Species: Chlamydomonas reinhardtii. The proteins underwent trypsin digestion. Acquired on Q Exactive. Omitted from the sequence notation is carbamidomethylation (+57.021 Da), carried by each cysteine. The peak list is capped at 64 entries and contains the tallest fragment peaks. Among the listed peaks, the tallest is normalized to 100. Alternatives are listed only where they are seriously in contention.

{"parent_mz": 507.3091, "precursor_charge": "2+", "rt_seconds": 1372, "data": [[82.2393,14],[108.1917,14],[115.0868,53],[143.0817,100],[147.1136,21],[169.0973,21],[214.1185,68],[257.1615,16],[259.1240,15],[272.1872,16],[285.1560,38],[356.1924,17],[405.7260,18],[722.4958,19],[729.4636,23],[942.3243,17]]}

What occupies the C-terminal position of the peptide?
The residue is lysine (K).

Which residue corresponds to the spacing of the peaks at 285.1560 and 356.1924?
Gap of 71.0364 observed, consistent with residue mass 71.0371 for alanine (A).

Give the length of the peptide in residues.
It has 10 residues.

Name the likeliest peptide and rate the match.
AAAAAELLRK
Probability correct: 99%

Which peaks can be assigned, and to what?
147.1136 (y1), 729.4636 (y6), 143.0817 (b2), 214.1185 (b3), 285.1560 (b4), 356.1924 (b5), 115.0868 (a2), 257.1615 (a4)

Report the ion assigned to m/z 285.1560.
The signal at m/z 285.1560 corresponds to b4, namely the first 4 residues (AAAA), charge 1+.

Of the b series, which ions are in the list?
b2, b3, b4 and b5.

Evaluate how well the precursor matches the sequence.
Theoretical m/z = 507.3087, thus error = +0.7 ppm.

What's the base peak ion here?
Identity of m/z 143.0817: b2 - the first 2 residues (AA), charge 1+.